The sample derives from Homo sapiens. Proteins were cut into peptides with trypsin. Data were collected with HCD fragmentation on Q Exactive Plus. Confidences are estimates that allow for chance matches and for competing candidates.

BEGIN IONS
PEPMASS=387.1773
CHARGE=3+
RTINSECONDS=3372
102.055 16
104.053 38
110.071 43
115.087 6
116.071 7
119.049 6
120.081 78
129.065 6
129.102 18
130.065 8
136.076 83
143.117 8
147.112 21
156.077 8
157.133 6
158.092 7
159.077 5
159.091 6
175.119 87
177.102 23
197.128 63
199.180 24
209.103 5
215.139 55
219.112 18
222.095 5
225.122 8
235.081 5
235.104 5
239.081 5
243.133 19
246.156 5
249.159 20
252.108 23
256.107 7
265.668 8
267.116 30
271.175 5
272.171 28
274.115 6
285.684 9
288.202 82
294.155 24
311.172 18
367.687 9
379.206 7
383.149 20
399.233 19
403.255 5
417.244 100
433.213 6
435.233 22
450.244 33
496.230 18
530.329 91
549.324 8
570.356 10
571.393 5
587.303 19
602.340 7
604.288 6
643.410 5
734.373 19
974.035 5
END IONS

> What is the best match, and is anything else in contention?
MYMFHAGFR, probability 99%

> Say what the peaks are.
  175.12 y1
  379.21 y3
  450.24 y4
  587.30 y5
  294.16 y5++
  734.37 y6
  367.69 y6++
  433.21 y7++
  158.09 y1-NH3
  267.12 a2
  104.05 immonium M
  110.07 immonium H
  120.08 immonium F
  136.08 immonium Y

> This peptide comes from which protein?
Alpha-N-acetylneuraminate alpha-2,8-sialyltransferase ST8SIA3 (ST8SIA3, O43173), residues 52 to 60.